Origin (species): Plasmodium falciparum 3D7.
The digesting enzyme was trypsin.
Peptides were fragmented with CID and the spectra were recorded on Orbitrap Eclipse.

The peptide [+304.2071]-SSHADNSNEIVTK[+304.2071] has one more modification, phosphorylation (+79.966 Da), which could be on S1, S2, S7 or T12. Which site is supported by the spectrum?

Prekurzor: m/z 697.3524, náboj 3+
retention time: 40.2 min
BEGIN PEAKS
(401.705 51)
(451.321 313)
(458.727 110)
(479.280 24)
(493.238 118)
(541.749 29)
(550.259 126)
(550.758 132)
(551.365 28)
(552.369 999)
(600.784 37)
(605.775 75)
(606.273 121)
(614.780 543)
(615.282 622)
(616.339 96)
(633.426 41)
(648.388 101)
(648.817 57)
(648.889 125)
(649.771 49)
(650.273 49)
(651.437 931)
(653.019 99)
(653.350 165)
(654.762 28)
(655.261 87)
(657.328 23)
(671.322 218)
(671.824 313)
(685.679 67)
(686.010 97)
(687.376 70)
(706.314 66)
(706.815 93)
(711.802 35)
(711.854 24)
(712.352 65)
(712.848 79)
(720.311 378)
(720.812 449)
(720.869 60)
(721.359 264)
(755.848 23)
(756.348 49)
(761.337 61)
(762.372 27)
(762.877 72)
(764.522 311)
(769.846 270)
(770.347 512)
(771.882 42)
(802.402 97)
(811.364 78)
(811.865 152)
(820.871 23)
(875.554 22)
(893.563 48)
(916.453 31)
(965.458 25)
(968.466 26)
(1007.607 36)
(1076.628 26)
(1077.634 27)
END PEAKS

There is a fit between b6²⁺ at 458.727, b3 at 616.339 and b5 at 802.402 and S7, and none between b6²⁺ at 458.727, b3 at 616.339 and b5 at 802.402 and S2. The signal assigned to y2 at 552.369, y3 at 651.437 and b10²⁺ at 720.311 is compatible with S7 and not with T12. Ion evidence (b6²⁺ at 458.727, b3 at 616.339 and b5 at 802.402) fits S7, not S1. The modification lies on S7, hence [+304.2071]-SSHADNS[+79.9663]NEIVTK[+304.2071].

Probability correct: 0.99
Peak labels: [(552.369, "y2"), (651.437, "y3"), (615.282, "b9-H3PO4²⁺ 13C"), (614.780, "b9-H3PO4²⁺"), (720.812, "b10²⁺ 13C"), (720.311, "b10²⁺"), (671.824, "b10-H3PO4²⁺ 13C"), (451.321, "y1"), (764.522, "y4"), (769.846, "b11²⁺"), (671.322, "b10-H3PO4²⁺"), (653.350, "y9-H3PO4²⁺"), (811.865, "b12-H2O²⁺ 13C"), (550.758, "b8-H3PO4²⁺ 13C"), (550.259, "b8-H3PO4²⁺"), (493.238, "b7-H3PO4²⁺"), (458.727, "b6²⁺"), (802.402, "b5"), (616.339, "b3"), (655.261, "b9-NH3²⁺"), (811.364, "b12-H2O²⁺"), (687.376, "b4"), (761.337, "b11-NH3²⁺"), (401.705, "b5²⁺"), (893.563, "y5"), (633.426, "y3-H2O"), (1007.607, "y6"), (711.802, "b10-NH3²⁺"), (916.453, "b6"), (654.762, "b9-H2O²⁺"), (1077.634, "y7-H3PO4 13C"), (1076.628, "y7-H3PO4"), (479.280, "b2"), (875.554, "y5-H2O")]